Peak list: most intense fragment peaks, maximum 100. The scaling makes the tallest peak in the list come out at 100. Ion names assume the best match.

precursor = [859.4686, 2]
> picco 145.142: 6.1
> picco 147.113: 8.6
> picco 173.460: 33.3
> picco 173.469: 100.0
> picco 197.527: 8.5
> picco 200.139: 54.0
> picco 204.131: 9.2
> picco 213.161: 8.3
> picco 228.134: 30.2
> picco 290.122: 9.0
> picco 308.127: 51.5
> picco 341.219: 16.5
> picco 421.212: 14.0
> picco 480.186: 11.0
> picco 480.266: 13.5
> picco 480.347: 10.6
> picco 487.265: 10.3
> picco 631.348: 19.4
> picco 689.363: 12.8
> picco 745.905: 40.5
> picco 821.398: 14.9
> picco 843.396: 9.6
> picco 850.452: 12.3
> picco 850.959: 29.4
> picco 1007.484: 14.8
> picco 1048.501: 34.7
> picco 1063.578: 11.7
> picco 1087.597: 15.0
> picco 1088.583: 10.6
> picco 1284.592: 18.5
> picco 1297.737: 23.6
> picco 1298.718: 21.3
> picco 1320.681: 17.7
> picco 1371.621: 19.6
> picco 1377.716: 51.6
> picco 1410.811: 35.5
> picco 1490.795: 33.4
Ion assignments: {"y1 +K": 147.113, "y2 +C(+58.01)": 308.127, "y3 +I": 421.212, "y5 +PI": 631.348, "y12": 1377.716, "y12++": 689.363, "y13 +L": 1490.795, "y13++": 745.905, "b2 +NI": 228.134, "b3 +L": 341.219, "b10": 1087.597, "b12 +PI": 1297.737, "b13 +I": 1410.811, "a2": 200.139, "p-NH3++": 850.959}
Shortlist:
1. NILGGTVFREPIIC(+58.01)K (confidence 99%)
Mods: carboxymethylation on C14
Molecular formula: C77H128N20O22S
Mass error: -0.4 ppm
Matched intensity: 52%
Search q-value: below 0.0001
Precursor neutral mass: 1716.923 Da
Stretches of unproven order: N1-I2, G4-E10, P11-I12

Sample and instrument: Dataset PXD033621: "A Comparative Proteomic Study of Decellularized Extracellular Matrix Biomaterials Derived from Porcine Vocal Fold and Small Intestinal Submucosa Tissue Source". Organism of origin: Sus scrofa. Enzyme: trypsin. The spectra were recorded on Orbitrap Fusion.